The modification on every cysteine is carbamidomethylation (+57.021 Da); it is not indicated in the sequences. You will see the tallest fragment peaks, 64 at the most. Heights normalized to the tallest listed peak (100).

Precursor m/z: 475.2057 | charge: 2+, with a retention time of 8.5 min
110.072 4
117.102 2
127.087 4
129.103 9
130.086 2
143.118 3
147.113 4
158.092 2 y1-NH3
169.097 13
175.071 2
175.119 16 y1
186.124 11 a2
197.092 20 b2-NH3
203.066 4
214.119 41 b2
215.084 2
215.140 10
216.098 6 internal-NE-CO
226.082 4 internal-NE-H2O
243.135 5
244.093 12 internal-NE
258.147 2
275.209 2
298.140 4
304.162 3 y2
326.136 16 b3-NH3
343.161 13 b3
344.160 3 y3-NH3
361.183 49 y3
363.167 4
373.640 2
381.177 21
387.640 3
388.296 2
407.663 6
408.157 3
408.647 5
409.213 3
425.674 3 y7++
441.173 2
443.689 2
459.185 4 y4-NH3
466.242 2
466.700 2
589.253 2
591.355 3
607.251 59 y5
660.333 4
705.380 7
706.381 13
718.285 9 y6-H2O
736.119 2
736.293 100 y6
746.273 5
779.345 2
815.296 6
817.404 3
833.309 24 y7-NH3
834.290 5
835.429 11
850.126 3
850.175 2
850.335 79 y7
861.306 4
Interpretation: VNEMDGER
How sure: 0.99
Close rivals: none found
Formula: C36H60N12O16S; Bond coverage: 6 of 7; Precursor neutral mass: 948.397 Da; Order not fixed by the main ion series: M4-D5

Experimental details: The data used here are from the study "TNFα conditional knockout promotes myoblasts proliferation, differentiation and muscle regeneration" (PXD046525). Species sampled: Mus musculus. Experimental condition: material: primary myoblasts; genotype: floxed control (Tnf flox); time: 2 days differentiation; extract: cytoplasmic protein fraction. The enzyme used for digestion was trypsin. MS/MS on Orbitrap Exploris 480, fragmentation by HCD.